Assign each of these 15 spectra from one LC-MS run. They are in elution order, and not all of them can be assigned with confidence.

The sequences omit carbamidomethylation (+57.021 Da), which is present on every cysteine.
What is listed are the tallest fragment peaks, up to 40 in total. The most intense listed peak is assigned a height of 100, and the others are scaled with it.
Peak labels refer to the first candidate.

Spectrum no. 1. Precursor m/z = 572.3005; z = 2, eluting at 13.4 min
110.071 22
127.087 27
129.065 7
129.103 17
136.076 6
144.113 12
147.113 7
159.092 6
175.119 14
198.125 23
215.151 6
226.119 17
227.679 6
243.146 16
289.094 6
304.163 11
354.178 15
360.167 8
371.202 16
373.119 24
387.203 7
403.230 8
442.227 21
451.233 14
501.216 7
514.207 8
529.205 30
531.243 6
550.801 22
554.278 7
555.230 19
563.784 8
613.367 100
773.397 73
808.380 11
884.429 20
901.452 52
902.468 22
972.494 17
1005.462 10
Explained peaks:
  144.113 a1
  175.119 y1
  215.151 a2
  226.119 b2-NH3
  243.146 b2
  289.094 int(QC)
  304.163 y2
  354.178 b3-NH3
  371.202 b3
  387.203 y6++
  403.230 y3
  442.227 y7-H2O++
  451.233 y7++
  514.207 b4-NH3
  563.784 p-NH3++
  613.367 y5
  773.397 y6
  884.429 y7-NH3
  901.452 y7
  972.494 y8
Assignment: K[Carbamyl]AQCPIVER
Assignment confidence: 0.75
Alternatives: [Carbamyl]-KAQCPIVER (0.15)
The peaks do not settle the modification site.

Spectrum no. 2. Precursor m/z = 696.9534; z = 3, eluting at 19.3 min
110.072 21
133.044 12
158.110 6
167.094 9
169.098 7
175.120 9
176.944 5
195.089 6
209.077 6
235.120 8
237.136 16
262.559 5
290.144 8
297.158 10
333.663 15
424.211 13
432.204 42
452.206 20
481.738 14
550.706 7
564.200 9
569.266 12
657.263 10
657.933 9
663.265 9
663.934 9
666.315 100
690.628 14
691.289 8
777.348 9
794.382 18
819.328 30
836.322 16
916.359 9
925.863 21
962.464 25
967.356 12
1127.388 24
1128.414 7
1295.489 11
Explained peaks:
  110.072 H immonium
  133.044 C(cam) immonium
  167.094 int(GH-CO)
  169.098 int(PA)
  175.120 y1
  195.089 int(GH)
  235.120 int(PH)
  297.158 int(PAQ)
  333.663 y5++
  424.211 a4
  432.204 y3
  452.206 b4
  481.738 y8++
  564.200 b9++
  569.266 y4
  666.315 y5
  691.289 p-NH3+++
  777.348 y6-NH3
  794.382 y6
  819.328 y13++
  836.322 b7
  916.359 y15++
  962.464 y8
  967.356 b8
  1127.388 b9
  1295.489 b11
Assignment: AWGHP[Oxidation]CE[Dehydrated]MCPAQPHPCR
Assignment confidence: 0.80
Alternatives: AWGHPCE[Dehydrated]M[Oxidation]CPAQPHPCR (0.10)
The peaks do not settle the modification site.

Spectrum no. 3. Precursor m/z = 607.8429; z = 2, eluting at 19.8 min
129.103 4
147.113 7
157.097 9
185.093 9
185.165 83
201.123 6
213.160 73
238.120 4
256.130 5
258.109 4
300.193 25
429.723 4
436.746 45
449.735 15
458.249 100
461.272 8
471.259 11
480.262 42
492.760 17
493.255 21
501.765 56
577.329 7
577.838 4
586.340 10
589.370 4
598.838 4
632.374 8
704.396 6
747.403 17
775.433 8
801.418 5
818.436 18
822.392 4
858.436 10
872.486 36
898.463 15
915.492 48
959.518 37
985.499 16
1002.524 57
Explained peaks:
  129.103 y1-H2O
  147.113 y1
  157.097 int(SP-CO)
  185.093 int(SP)
  185.165 a2
  201.123 int(LS)
  213.160 b2
  238.120 int(SPA-H2O)
  256.130 int(SPA)
  300.193 b3
  449.735 y8-NH3++
  458.249 y8++
  461.272 y4
  492.760 y9-H2O++
  493.255 y9-NH3++
  501.765 y9++
  598.838 p-H2O++
  632.374 y5
  747.403 y6
  801.418 y7-NH3
  818.436 y7
  898.463 y8-NH3
  915.492 y8
  985.499 y9-NH3
  1002.524 y9
Assignment: VLSPADK[Carbamyl]TNVK
Assignment confidence: 0.90
Alternatives: none in contention

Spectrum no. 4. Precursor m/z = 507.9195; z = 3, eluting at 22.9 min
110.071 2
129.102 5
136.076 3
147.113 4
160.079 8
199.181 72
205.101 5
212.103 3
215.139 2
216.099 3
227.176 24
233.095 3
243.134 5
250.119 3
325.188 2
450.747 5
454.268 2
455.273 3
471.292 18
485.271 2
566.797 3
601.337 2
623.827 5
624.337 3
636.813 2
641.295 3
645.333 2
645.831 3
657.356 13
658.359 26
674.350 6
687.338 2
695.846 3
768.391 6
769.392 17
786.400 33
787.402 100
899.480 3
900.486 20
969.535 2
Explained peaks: no ion series assigned
Assignment: no confident match

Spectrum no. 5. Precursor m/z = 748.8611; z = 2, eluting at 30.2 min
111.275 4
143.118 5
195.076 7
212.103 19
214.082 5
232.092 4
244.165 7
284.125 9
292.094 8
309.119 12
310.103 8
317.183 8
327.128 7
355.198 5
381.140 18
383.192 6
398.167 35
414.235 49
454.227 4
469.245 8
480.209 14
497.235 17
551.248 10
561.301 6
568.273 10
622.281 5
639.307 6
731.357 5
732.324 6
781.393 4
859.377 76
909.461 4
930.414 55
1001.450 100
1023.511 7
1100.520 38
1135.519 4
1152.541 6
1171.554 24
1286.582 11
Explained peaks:
  214.082 b3-H2O
  232.092 b3
  568.273 y10-NH3++
  781.393 y6
  909.461 y8
  1023.511 y9
  1135.519 y10-NH3
  1152.541 y10
Assignment: SSGIENGAFQGMK[Carbamyl]K
Assignment confidence: 0.30
Alternatives: SSGIENGAFQGMKK[Carbamyl] (0.05); other (0.65)
The peaks do not settle the modification site.

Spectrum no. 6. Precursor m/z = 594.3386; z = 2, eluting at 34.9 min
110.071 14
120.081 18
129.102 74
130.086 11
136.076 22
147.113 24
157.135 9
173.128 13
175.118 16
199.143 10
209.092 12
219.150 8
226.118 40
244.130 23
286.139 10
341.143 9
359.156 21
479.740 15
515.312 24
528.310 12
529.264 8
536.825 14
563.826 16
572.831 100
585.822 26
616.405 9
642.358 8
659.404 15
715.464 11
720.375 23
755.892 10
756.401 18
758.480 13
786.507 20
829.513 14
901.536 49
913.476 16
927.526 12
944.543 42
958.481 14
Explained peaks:
  129.102 y1-H2O
  130.086 y1-NH3
  147.113 y1
  226.118 b2-H2O
  244.130 b2
  286.139 int(DAV)
  341.143 b3-H2O
  359.156 b3
  528.310 y9-NH3++
  529.264 b5
  536.825 y9++
  585.822 p-NH3++
  659.404 y5
  758.480 y6
  829.513 y7
  927.526 y8-NH3
  944.543 y8
Assignment: DKDAVDK[Carbamyl]LLK
Assignment confidence: 0.80
Alternatives: other (0.20)

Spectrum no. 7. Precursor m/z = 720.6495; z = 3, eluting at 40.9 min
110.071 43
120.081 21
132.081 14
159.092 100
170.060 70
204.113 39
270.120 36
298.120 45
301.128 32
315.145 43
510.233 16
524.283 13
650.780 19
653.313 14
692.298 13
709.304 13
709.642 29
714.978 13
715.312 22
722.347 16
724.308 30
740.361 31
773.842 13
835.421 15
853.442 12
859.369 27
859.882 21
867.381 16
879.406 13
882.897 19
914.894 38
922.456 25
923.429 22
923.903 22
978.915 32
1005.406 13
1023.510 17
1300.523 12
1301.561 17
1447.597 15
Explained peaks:
  110.071 H immonium
  120.081 F immonium
  159.092 W immonium
  270.120 y2
  298.120 b2-NH3
  315.145 b2
  650.780 y11++
  714.978 p-NH3+++
  715.312 y12-H2O++
  724.308 y12++
  773.842 y13++
  859.369 y15++
  867.381 y7
  914.894 y16-NH3++
  978.915 y17-NH3++
  1300.523 y11
  1447.597 y12
Assignment: WQQGNVFSCSVM[Oxidation]HEALHN
Assignment confidence: 0.85
Alternatives: WQQGNVFSCSVMH[Oxidation]EALHN (0.05)
The peaks do not settle the modification site.

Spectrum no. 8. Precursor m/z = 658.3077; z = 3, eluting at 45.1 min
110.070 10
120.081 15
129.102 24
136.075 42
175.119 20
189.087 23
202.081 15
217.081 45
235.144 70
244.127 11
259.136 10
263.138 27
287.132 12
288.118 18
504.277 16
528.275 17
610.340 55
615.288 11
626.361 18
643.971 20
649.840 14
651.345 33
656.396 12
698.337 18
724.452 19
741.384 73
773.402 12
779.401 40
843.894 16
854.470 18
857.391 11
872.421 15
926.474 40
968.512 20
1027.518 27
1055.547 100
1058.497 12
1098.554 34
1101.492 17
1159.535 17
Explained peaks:
  110.070 H immonium
  136.075 Y immonium
  175.119 y1
  259.136 a3
  287.132 b3
  288.118 int(TGE)
  610.340 y6
  698.337 y13++
  741.384 y7
  843.894 y15++
  872.421 y8
  1058.497 y10
  1101.492 b10
  1159.535 y11
Assignment: [Carbamyl]-SGVYQHVTGEMMGGHAIR
Assignment confidence: 0.25
Alternatives: other (0.75)

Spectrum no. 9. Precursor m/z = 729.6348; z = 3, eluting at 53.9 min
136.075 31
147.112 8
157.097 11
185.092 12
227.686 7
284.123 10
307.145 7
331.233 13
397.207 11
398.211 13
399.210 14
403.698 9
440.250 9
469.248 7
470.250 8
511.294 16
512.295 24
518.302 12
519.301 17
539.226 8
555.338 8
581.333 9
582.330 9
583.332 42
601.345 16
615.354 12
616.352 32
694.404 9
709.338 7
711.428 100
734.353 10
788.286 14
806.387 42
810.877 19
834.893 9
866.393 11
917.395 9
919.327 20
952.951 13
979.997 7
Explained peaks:
  136.075 Y immonium
  147.112 y1
  307.145 y2
  403.698 y7++
  539.226 y4
  709.338 y6
  788.286 b7
  806.387 y7
  919.327 b8
Assignment: MHSMN[Ammonia-loss]GFMYGNQPGLTMCK
Assignment confidence: 0.35
Alternatives: other (0.65)

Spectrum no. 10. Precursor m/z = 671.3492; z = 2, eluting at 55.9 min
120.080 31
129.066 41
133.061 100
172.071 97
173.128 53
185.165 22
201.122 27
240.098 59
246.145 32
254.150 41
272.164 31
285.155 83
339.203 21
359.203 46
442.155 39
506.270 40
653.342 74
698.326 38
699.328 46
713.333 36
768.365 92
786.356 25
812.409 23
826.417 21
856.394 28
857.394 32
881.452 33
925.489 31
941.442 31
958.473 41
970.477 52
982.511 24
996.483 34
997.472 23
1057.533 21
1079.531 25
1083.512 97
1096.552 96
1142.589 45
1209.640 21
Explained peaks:
  120.080 F immonium
  133.061 y1
  172.071 b2
  246.145 y2
  285.155 b3
  941.442 y8-NH3
  958.473 y8
  982.511 b9
  1057.533 y9
  1079.531 b10-NH3
  1096.552 b10
  1209.640 b11
Assignment: GNLVSIHNFNIN
Assignment confidence: 0.99
Alternatives: none in contention

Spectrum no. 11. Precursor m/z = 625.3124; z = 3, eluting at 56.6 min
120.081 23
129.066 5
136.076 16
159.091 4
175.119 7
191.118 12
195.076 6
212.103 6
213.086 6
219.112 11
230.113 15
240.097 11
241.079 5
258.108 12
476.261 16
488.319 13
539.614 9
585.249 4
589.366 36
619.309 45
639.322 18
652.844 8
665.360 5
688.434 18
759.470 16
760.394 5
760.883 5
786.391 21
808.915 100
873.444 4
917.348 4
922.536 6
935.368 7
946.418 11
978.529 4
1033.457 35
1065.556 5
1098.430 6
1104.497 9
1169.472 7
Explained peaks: no ion series assigned
Assignment: unidentified

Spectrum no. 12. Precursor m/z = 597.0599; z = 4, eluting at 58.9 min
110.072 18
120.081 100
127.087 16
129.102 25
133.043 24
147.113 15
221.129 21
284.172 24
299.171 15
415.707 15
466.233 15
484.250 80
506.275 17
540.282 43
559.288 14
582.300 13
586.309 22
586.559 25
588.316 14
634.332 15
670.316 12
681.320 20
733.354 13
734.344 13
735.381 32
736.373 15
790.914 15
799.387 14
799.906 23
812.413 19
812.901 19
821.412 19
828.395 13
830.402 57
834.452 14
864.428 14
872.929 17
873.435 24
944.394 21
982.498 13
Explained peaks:
  110.072 H immonium
  120.081 F immonium
  129.102 y1-H2O
  147.113 y1
  284.172 y2
  299.171 y5++
  466.233 y4-H2O
  484.250 y4
  799.387 y14++
  812.413 b14-H2O++
  812.901 b14-NH3++
  821.412 b14++
  872.929 y15++
  873.435 y15++ isotope
Assignment: K[Carbamyl]DIIKFLQEHGSDSFLAEHK
Assignment confidence: 0.25
Alternatives: KDIIK[Carbamyl]FLQEHGSDSFLAEHK (0.10); other (0.65)
The peaks do not settle the modification site.

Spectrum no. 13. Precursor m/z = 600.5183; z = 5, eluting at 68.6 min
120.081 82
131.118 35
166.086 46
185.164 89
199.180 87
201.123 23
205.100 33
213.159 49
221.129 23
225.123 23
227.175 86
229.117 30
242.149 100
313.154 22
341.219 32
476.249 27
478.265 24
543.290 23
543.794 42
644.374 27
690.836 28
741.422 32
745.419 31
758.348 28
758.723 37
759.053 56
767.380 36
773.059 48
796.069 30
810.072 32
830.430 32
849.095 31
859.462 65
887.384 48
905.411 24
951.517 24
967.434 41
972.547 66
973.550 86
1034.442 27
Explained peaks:
  120.081 F immonium
  205.100 y3-NH3++
  225.123 b2-NH3
  242.149 b2
  341.219 b3
  690.836 y11++
  767.380 y13-NH3++
  773.059 y19+++
  830.430 y6
  849.095 y21+++
Assignment: IQVLVEPDHFK[Carbamyl]VAVNDAHLLQYNHR
Assignment confidence: 0.25
Alternatives: other (0.75)

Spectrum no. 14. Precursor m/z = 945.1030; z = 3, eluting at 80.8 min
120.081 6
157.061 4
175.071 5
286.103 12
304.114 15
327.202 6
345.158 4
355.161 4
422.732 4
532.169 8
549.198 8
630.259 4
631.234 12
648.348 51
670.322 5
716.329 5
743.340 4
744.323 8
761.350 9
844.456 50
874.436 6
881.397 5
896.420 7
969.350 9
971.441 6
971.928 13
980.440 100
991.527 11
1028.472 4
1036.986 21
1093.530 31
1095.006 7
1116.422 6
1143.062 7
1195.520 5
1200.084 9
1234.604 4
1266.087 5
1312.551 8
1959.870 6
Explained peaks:
  120.081 F immonium
  157.061 b2-H2O
  175.071 b2
  286.103 b3-H2O
  304.114 b3
  327.202 int(NVL)
  345.158 int(MNV)
  355.161 int(PEQ)
  422.732 y7++
  532.169 b5-NH3
  549.198 b5
  630.259 b6-H2O
  631.234 b6-NH3
  743.340 b7-H2O
  744.323 b7-NH3
  761.350 b7
  844.456 y7
  874.436 b8
  881.397 y15++
  971.441 y17-H2O++
  971.928 y17-NH3++
  980.440 y17++
  991.527 y8
  1028.472 y18-NH3++
  1036.986 y18++
  1093.530 y19++
  1143.062 y20++
  1200.084 y21++
  1234.604 y10
  1959.870 y17
Assignment: SSEMNVLIPTEGGDFNEFPVPEQFK with a sodium ion in place of a proton (+21.982 Da); the site is not settled
Assignment confidence: 0.90
Alternatives: none in contention

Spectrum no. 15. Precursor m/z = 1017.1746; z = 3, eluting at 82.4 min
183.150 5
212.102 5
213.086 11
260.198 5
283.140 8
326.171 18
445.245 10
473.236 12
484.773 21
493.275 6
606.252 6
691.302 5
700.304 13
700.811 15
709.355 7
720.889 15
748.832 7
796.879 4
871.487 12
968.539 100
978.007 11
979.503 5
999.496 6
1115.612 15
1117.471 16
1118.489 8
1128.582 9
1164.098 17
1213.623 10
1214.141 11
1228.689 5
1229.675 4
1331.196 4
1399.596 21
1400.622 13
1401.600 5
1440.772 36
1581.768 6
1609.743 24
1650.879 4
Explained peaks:
  212.102 int(PN)
  213.086 int(PD)
  260.198 y2
  283.140 int(PNA)
  326.171 int(IPD)
  473.236 int(PDLF)
  484.773 y9++
  493.275 int(PNAPI)
  606.252 b7-H2O
  720.889 y13++
  871.487 y8
  968.539 y9
  1115.612 y10
  1117.471 b12
  1128.582 y21++
  1164.098 y22++
  1213.623 y23++
  1228.689 y11
  1399.596 b15
  1440.772 y13
  1609.743 b17
Assignment: TSSGGSFVASDVPNAPIPDLFPPGQITDLK, carrying a sodium ion in place of a proton (+21.982 Da) at an undetermined site
Assignment confidence: 0.40
Alternatives: other (0.60)

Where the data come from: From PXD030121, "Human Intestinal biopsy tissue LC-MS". Source species: Homo sapiens. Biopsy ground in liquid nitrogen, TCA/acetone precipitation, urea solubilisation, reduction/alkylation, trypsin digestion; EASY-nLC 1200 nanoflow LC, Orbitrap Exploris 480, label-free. The sample: material: colon biopsy tissue; clinical group: severe ulcerative colitis; treatment: none (no infliximab history). The proteins underwent trypsin digestion. Measured on Orbitrap Exploris 480 (HCD).